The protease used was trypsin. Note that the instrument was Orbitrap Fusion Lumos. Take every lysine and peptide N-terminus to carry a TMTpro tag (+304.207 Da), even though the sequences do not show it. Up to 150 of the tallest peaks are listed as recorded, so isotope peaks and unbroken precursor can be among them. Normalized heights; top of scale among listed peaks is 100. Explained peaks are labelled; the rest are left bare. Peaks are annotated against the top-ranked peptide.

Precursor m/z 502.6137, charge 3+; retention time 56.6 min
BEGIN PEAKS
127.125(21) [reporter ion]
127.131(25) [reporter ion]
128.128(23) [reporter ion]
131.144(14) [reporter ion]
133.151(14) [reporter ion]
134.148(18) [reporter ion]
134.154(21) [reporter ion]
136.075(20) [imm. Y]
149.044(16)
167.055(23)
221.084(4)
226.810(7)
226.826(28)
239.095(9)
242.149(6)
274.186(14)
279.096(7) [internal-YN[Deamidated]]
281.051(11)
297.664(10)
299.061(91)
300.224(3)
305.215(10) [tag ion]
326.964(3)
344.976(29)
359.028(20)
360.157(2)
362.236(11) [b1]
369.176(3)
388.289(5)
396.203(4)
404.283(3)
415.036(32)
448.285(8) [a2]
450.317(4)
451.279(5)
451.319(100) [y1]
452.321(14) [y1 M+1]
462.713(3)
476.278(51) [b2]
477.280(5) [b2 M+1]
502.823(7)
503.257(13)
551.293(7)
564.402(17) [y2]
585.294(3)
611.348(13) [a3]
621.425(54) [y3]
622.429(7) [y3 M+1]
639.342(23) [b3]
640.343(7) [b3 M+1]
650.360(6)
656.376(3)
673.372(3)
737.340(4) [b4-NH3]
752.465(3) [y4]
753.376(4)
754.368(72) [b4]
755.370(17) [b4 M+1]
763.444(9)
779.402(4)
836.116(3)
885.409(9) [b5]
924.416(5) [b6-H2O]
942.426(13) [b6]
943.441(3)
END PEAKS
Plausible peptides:
- GNYN[Deamidated]MGLK [confident]
Mods: deamidation on N4
Elemental formula: C54[13C]14H110N12[15N]4O19S
Bonds covered: 7 of 7
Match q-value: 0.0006
Species: Bdellovibrio bacteriovorus
Precursor neutral mass: 1504.819 Da
Order taken from the database: none